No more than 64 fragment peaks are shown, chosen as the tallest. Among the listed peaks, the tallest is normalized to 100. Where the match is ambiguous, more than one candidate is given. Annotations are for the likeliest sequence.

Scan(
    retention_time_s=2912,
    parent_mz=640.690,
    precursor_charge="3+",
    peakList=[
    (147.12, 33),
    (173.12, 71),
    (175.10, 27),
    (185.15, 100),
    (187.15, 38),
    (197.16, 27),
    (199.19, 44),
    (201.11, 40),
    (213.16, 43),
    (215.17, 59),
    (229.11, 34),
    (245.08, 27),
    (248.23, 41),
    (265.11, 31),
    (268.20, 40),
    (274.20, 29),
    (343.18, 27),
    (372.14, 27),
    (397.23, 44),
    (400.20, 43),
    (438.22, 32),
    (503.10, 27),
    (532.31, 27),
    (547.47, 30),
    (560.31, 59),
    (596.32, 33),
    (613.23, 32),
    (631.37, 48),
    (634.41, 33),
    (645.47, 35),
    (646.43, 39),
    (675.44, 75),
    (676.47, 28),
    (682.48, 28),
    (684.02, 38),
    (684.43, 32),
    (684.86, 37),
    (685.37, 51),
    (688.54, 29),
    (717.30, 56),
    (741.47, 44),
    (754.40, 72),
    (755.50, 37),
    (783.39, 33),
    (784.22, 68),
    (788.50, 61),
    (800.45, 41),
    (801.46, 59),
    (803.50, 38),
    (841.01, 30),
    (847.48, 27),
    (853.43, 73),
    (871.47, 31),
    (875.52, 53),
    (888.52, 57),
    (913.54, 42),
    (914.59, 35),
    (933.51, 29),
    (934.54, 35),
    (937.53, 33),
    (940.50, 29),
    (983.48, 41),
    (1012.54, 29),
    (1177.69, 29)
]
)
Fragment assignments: 147.12 is y1 | 248.23 is y2 | 265.11 is a2 | 274.20 is y5(2+) | 343.18 is y3-H2O | 547.47 is y5 | 560.31 is y10(2+) | 631.37 is b6 | 645.47 is y12(2+) | 675.44 is y6 | 676.47 is y6 iso1 | 783.39 is b8-H2O | 788.50 is y7 | 801.46 is b8 | 875.52 is y8
Shortlist:
- EYAPGIIGPFSLQSVITK: very likely, 90%
PTMs: none | Chemical formula: C90H142N20O26 | Monoisotopic mass: 1919.0404 Da | Matched intensity: 24% | Bond coverage: 8 of 17 | Species: Nitrosopumilus maritimus

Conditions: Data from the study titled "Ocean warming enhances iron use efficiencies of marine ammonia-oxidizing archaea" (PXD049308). organism=Nitrosopumilus maritimus SCM1. Digestion protease: trypsin. Run on Orbitrap Fusion. Fragments were measured at unit resolution, so match them within 0.5 m/z.